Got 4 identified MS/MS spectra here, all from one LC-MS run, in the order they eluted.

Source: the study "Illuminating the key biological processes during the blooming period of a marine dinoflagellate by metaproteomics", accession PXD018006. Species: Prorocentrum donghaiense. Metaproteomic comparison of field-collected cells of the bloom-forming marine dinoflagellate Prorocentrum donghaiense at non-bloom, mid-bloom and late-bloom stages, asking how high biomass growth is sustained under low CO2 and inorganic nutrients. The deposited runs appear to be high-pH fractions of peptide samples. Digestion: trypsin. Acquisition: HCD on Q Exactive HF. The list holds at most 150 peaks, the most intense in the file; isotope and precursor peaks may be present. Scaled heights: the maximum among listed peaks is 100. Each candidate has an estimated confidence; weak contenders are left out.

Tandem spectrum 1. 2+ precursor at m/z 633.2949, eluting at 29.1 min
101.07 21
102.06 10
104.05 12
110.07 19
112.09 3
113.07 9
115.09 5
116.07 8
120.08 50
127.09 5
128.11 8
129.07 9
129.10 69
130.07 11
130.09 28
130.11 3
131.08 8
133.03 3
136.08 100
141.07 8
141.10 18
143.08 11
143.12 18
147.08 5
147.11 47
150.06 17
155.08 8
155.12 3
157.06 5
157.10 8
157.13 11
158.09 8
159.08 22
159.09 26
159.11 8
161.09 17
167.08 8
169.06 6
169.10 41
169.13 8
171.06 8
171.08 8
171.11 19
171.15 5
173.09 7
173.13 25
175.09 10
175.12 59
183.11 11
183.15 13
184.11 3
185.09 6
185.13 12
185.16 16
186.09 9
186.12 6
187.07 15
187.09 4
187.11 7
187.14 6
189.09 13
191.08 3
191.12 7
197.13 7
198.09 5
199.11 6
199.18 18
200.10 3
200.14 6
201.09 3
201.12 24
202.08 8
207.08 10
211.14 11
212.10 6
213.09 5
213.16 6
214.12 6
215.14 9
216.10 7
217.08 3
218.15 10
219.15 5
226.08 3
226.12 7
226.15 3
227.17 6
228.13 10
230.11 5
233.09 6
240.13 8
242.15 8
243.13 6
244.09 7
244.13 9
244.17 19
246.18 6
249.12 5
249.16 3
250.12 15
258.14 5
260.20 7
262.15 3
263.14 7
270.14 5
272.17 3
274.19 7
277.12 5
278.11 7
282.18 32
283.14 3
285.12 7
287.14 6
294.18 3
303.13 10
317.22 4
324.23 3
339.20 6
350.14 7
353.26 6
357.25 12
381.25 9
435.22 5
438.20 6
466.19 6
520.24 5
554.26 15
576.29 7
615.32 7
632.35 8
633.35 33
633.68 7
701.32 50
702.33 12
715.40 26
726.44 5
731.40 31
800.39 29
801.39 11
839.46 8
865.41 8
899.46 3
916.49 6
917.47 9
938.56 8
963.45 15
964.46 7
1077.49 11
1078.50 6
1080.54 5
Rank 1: TSNYVFSYER (99%)
Matched intensity: 26%
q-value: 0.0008
Order not shown by the fragments: T1-S2, S7-E9
Fragment annotation: {"102.06": "immonium E", "112.09": "immonium R-NH3", "120.08": "immonium F", "136.08": "immonium Y", "158.09": "y1-NH3", "161.09": "a2", "171.08": "b2-H2O", "175.12": "y1", "189.09": "b2", "285.12": "b3-H2O", "287.14": "y2-NH3", "303.13": "b3", "438.20": "a4", "466.19": "b4", "554.26": "y4", "701.32": "y5", "702.33": "y5 iso1", "800.39": "y6", "801.39": "y6 iso1", "963.45": "y7", "964.46": "y7 iso1", "1077.49": "y8", "1078.50": "y8 iso1"}

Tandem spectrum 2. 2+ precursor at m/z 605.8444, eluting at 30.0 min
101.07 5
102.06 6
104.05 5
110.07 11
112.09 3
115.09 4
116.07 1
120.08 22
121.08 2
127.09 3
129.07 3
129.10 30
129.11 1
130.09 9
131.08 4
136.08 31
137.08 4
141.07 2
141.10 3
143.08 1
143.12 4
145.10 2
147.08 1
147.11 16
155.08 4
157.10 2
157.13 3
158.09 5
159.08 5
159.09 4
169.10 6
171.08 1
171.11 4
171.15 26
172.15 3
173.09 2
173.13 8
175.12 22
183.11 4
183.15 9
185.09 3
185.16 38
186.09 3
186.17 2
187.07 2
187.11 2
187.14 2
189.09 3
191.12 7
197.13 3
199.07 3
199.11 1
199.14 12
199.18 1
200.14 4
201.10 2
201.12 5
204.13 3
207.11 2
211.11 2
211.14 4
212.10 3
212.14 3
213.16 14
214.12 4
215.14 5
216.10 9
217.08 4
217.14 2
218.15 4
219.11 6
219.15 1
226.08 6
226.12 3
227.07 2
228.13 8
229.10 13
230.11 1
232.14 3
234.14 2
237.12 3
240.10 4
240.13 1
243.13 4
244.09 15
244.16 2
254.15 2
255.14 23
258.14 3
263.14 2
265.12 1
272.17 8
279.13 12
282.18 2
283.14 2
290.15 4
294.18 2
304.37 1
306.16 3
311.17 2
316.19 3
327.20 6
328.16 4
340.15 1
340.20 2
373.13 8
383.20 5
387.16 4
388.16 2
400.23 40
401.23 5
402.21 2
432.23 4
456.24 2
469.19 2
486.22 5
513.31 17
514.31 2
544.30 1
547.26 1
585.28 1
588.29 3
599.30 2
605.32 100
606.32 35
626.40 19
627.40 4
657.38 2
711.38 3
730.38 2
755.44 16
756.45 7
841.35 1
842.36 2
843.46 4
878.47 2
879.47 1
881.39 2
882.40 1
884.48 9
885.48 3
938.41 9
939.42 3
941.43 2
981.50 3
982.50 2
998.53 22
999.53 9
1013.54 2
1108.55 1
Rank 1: LVNEELLPAGR (99%)
Matched intensity: 29%
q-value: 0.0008
Order not shown by the fragments: L1-V2, P8-A9
Fragment annotation: {"102.06": "immonium E", "112.09": "immonium R-NH3", "129.11": "immonium R", "158.09": "y1-NH3", "175.12": "y1", "185.16": "a2", "186.17": "a2 iso1", "213.16": "b2", "226.12": "internal PAG", "232.14": "y2", "282.18": "internal LPA", "327.20": "b3", "373.13": "internal NEE", "383.20": "y4-NH3", "400.23": "y4", "401.23": "y4 iso1", "456.24": "b4", "486.22": "internal NEEL", "513.31": "y5", "514.31": "y5 iso1", "585.28": "b5", "626.40": "y6", "627.40": "y6 iso1", "755.44": "y7", "756.45": "y7 iso1", "884.48": "y8", "885.48": "y8 iso1", "981.50": "y9-NH3", "982.50": "y9-NH3 iso1", "998.53": "y9", "999.53": "y9 iso1"}

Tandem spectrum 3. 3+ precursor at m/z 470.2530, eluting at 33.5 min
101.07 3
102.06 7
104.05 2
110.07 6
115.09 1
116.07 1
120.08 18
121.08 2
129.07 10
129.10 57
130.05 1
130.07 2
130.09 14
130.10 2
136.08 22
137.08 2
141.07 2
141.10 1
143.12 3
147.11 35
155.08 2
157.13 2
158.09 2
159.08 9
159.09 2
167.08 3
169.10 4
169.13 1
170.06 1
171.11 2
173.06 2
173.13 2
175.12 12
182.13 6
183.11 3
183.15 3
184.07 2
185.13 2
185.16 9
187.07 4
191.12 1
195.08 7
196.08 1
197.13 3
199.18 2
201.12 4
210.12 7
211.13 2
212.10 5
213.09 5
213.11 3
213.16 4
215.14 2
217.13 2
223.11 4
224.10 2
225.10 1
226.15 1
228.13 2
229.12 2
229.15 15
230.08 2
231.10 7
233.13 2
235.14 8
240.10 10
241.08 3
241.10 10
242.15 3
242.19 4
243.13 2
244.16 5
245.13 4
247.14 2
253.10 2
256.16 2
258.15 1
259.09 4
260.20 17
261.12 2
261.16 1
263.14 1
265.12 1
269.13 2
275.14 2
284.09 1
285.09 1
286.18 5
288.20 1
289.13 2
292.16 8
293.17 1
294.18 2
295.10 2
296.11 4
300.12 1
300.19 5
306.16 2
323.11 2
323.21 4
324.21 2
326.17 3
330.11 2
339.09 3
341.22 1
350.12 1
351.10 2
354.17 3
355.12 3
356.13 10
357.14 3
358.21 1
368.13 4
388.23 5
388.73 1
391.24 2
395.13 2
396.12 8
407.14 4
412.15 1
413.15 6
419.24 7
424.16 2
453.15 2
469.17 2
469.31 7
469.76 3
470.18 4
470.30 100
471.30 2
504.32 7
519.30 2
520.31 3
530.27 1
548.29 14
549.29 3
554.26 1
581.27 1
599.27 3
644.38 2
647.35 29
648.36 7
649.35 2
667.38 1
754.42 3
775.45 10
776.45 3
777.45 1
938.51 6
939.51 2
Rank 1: EEIVYKVELMR (99%)
Matched intensity: 36%
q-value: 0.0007
Order not shown by the fragments: none
Fragment annotation: {"102.06": "a1", "104.05": "immonium M", "136.08": "immonium Y", "137.08": "immonium Y iso1", "158.09": "y1-NH3", "175.12": "y1", "210.12": "y3++", "231.10": "a2", "241.08": "b2-H2O", "259.09": "b2", "289.13": "y2-NH3", "306.16": "y2", "354.17": "b3-H2O", "388.23": "y6++", "388.73": "y6++ iso1", "419.24": "y3", "470.30": "internal KVEL", "471.30": "internal KVEL iso1", "504.32": "internal IVYK", "519.30": "y8++", "530.27": "y4-H2O", "548.29": "y4", "549.29": "y4 iso1", "647.35": "y5", "648.36": "y5 iso1", "649.35": "y5 iso2", "775.45": "y6", "776.45": "y6 iso1", "777.45": "y6 iso2", "938.51": "y7", "939.51": "y7 iso1"}

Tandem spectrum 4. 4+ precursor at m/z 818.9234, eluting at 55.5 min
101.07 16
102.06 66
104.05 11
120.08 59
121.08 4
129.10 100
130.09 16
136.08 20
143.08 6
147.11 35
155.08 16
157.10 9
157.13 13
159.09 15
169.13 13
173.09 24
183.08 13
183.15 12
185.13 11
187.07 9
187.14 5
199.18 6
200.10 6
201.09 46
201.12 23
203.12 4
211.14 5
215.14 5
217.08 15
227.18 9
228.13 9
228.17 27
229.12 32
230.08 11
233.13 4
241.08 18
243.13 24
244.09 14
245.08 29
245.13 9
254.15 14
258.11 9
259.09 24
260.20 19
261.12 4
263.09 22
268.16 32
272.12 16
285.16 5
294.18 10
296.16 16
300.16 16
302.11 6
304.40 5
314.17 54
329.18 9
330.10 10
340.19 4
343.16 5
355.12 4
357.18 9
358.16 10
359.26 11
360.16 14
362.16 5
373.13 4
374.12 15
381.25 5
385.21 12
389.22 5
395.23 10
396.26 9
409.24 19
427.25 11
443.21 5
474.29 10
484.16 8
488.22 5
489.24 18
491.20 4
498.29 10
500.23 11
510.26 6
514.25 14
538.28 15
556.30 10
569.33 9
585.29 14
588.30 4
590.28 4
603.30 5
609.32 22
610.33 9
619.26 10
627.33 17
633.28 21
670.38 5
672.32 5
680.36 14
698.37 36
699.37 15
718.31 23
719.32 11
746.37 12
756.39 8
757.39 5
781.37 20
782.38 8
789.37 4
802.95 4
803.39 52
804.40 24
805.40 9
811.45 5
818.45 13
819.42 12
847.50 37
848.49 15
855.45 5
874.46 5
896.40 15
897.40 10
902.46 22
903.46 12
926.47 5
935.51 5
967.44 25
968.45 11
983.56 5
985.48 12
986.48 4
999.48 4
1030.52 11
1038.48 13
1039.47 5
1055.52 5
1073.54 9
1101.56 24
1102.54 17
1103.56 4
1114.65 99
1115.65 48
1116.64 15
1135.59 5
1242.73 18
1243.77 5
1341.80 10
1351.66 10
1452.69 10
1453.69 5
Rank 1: EALLEAALDEEEGADIMMVKPGLPYLDVIK (90%)
Matched intensity: 47%
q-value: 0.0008
Order not shown by the fragments: E1-A2, E11-M18, P21-L23, P24-L26
Fragment annotation: {"102.06": "a1", "104.05": "immonium M", "129.10": "y1-H2O", "130.09": "y1-NH3", "136.08": "immonium Y", "147.11": "y1", "173.09": "a2", "183.08": "b2-H2O", "201.09": "b2", "244.09": "internal GAD", "258.11": "internal EGA", "260.20": "y2", "268.16": "internal PGL", "272.12": "internal EAA", "296.16": "b3-H2O", "300.16": "internal ALD", "314.17": "b3", "357.18": "internal GADI", "358.16": "internal LDE", "359.26": "y3", "360.16": "internal DIM", "362.16": "internal MMV", "373.13": "internal EGAD", "374.12": "internal DEE", "385.21": "internal LEAA", "396.26": "internal KPGL", "409.24": "b4-H2O", "427.25": "b4", "474.29": "y4", "489.24": "internal PYLD", "491.20": "internal DIMM", "538.28": "b5-H2O", "556.30": "b5", "588.30": "internal PYLDV", "609.32": "b6-H2O", "610.33": "b6-H2O iso1", "627.33": "b6", "670.38": "a7", "680.36": "b7-H2O", "698.37": "b7", "699.37": "b7 iso1", "811.45": "b8", "847.50": "y7", "926.47": "b9", "1055.52": "b10", "1114.65": "y10", "1115.65": "y10 iso1", "1242.73": "y11", "1341.80": "y12"}